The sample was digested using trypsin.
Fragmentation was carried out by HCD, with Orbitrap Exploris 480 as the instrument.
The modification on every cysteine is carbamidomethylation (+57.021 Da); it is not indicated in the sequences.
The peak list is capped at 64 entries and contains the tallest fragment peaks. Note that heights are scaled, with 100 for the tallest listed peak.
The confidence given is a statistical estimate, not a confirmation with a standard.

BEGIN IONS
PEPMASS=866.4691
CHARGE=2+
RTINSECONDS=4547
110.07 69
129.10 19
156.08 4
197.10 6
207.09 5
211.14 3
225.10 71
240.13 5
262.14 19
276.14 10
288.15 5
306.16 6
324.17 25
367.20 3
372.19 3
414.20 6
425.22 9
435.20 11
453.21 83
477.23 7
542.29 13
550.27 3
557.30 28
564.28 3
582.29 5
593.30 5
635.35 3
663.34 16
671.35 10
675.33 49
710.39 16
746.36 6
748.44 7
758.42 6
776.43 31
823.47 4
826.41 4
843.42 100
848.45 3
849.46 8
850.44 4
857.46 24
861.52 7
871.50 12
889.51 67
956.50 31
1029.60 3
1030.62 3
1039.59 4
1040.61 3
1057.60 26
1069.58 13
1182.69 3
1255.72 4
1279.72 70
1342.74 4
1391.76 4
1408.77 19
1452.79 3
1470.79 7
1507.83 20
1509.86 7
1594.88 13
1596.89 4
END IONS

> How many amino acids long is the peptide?
Length: 16 residues.

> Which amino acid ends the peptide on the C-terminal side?
Aspartate, written D.

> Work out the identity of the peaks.
262.14 [y2 +KD]; 477.23 [y4 +SQ]; 675.33 [y6 +PT]; 746.36 [y7 +A]; 843.42 [y8 +P]; 956.50 [y9 +L]; 1069.58 [y10 +L]; 1279.72 [y12 +PI]; 1408.77 [y13 +E]; 1507.83 [y14 +V]; 1594.88 [y15 +S]; 225.10 [b2 +HS]; 324.17 [b3 +V]; 453.21 [b4 +E]; 550.27 [b5 +P]; 663.34 [b6 +I]; 776.43 [b7 +L]; 889.51 [b8 +L]; 1057.60 [b10 +PA]; 1342.74 [b13 +PTS]; 1470.79 [b14 +Q]; 372.19 [y3-18]; 207.09 [b2-18]; 306.16 [b3-18]; 435.20 [b4-18]; 758.42 [b7-18]; 871.50 [b8-18]; 1039.59 [b10-18]; 1452.79 [b14-18]; 197.10 [a2]; 425.22 [a4]; 635.35 [a6]; 861.52 [a8]; 857.46 [prec-18(2+)]; 211.14 [internal-PI]; 367.20 [internal-PAPT]; 414.20 [internal-PTSQ]; 542.29 [internal-PTSQK]; 110.07 [imm. H]

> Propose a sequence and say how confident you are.
HSVEPILLPAPTSQKD
Certainty: firm, 99%

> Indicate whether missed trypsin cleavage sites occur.
It contains 1, located after K15.

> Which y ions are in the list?
y2, y4, y6, y7, y8, y9, y10, y12, y13, y14 and y15.

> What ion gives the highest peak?
m/z 843.42, ion y8, the last 8 residues (PAPTSQKD), charge 1+.